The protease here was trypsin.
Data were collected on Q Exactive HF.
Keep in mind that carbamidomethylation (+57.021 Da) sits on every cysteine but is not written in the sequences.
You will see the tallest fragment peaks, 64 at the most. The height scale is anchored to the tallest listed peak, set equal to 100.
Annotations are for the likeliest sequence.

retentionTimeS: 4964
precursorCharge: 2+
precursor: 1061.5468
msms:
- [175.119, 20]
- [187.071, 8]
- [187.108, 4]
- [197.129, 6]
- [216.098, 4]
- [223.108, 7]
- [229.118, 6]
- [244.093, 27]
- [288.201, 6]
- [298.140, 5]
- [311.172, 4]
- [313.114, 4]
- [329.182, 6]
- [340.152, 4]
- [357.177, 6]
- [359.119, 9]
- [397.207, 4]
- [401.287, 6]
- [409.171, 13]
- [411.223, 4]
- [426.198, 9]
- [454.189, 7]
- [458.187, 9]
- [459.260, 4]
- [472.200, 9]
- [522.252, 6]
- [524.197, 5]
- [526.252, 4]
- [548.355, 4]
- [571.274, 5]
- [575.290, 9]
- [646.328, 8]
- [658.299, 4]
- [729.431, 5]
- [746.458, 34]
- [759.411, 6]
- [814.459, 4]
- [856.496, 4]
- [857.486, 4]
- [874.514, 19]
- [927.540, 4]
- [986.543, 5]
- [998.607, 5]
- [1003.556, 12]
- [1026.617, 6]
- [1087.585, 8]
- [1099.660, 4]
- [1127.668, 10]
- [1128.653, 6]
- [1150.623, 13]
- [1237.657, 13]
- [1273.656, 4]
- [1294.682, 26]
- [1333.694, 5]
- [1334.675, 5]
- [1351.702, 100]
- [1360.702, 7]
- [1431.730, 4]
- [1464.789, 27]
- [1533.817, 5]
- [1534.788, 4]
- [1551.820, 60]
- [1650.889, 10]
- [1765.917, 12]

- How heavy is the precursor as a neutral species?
  Neutral mass = 2 × (m/z − 1.00728) = 2121.079 Da.

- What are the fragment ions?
  175.119 [y1 +R]; 288.201 [y2 +I]; 401.287 [y3 +L]; 548.355 [y4 +F]; 746.458 [y6 +PT]; 874.514 [y7 +Q]; 1003.556 [y8 +E]; 1150.623 [y9 +F]; 1237.657 [y10 +S]; 1294.682 [y11 +G]; 1351.702 [y12 +G]; 1464.789 [y13 +I]; 1551.820 [y14 +S]; 1650.889 [y15 +V]; 1765.917 [y16 +D]; 244.093 [b3 +GGE]; 357.177 [b4 +I]; 472.200 [b5 +D]; 571.274 [b6 +V]; 658.299 [b7 +S]; 729.431 [y6-NH3]; 856.496 [y7-H2O]; 857.486 [y7-NH3]; 986.543 [y8-NH3]; 1333.694 [y12-H2O]; 1334.675 [y12-NH3]; 1533.817 [y14-H2O]; 1534.788 [y14-NH3]; 454.189 [b5-H2O]; 216.098 [a3]; 329.182 [a4]; 187.071 [int(GE)]; 187.108 [int(VS)]; 229.118 [int(ID)]; 459.260 [int(PTFL)]

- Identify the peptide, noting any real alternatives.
  GGEIDVSIGGSFEQPTFLIR
Confidence: almost certain

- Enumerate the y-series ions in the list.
  y1, y2, y3, y4, y6, y7, y8, y9, y10, y11, y12, y13, y14, y15 and y16.

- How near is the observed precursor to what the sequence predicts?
  Calc. m/z 1061.5444, error +2.3 ppm.

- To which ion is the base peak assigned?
  At m/z 1351.702 the ion is y12, which denotes the last 12 residues (GGSFEQPTFLIR), charge 1+.